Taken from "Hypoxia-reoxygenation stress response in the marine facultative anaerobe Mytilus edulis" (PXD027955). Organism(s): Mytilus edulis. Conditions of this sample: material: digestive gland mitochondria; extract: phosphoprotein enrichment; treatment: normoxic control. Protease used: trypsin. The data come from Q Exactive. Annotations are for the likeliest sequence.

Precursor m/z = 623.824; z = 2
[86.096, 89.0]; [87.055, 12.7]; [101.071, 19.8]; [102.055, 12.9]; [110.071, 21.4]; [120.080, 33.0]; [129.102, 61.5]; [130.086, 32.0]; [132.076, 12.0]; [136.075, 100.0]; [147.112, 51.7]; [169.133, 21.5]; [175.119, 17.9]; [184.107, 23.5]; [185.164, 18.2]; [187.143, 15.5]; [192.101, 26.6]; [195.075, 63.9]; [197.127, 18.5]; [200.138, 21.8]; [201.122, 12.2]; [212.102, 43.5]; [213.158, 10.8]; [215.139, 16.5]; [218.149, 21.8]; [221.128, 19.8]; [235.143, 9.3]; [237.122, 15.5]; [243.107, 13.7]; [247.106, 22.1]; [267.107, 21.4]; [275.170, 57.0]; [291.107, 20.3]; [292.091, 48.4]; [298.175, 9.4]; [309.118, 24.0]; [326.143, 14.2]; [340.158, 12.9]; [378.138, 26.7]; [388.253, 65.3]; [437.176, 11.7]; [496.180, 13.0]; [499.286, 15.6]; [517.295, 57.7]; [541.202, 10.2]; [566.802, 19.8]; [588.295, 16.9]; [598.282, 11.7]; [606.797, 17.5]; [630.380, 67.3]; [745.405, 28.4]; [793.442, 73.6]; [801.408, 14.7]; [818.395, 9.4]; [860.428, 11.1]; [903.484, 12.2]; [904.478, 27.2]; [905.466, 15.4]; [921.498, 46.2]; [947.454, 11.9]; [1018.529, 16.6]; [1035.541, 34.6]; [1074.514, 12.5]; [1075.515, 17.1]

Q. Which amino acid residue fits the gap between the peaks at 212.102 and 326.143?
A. A residue mass of 114.043, that of asparagine (N), matches the observed gap of 114.041.

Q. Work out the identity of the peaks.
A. imm(Y) at 136.075, imm(L/I) at 86.096, y7 at 793.442, y6 at 630.380, y4 at 388.253, b2-NH3 at 195.075, y1-H2O at 129.102, y5 at 517.295, y3 at 275.170, y1 at 147.112, y8 at 921.498, b2 at 212.102, y9 at 1035.541, y1-NH3 at 130.086, y8-NH3 at 904.478, b3-NH3 at 309.118, a2 at 184.107, y2 at 218.149, y2-H2O at 200.138, imm(Q) at 101.071, y10^2 at 566.802, y5-H2O at 499.286, b3 at 326.143, internal NQ at 243.107, imm(E) at 102.055, internal PNQ at 340.158, a1 at 87.055, y2-NH3 at 201.122, y8-H2O at 903.484, b4-NH3 at 437.176

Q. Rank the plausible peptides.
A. NPNQYLELGAK
Probability: 99%
Lower-ranked matches: none in contention

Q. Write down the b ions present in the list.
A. b2 and b3.

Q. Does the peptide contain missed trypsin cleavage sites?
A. No missed sites.

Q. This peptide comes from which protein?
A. AFG3 (MEDL_41288, A0A8S3TA38), residues 1575 to 1585.

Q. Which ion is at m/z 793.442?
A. m/z 793.442, ion y7, the last 7 residues (YLELGAK), charge 1+.